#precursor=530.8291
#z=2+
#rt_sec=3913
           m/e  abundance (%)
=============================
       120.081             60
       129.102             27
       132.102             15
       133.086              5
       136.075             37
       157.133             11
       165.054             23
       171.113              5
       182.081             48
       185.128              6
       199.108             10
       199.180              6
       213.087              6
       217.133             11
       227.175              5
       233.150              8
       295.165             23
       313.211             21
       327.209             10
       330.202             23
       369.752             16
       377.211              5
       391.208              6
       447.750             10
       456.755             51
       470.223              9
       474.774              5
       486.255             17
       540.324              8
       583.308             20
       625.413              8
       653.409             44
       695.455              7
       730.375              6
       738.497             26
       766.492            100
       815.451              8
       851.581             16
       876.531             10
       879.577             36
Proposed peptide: ALARQLLLY
Estimated confidence: almost certain, 99%
Modified residues: none
Elemental formula: C50H85N13O12
Backbone bonds with an ion: 5 of 8
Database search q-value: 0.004
From protein: Putative RNA-binding protein 15B (RBM15B, Q8NDT2)
Organism: Homo sapiens
Order not shown by the fragments: A1-L2, A3-Q5
Fragment assignments: {"immonium Y": 136.08, "a2": 157.13, "y1": 182.08, "b2": 185.13, "LL-CO internal": 199.18, "LL internal": 227.18, "y2": 295.17, "b6++": 327.21, "b5": 540.32, "a6": 625.41, "b6": 653.41, "a7": 738.50, "b7": 766.49, "a8": 851.58, "y7": 876.53, "b8": 879.58}

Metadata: The sample was obtained from Homo sapiens. Recorded for this sample: strain: LP-1; material: cell line MHC class I immunopeptides; extract: 50% acetonitrile C18 elution. Digestion: none; peptides measured without protease treatment. Instrument: Q Exactive; fragmentation: HCD.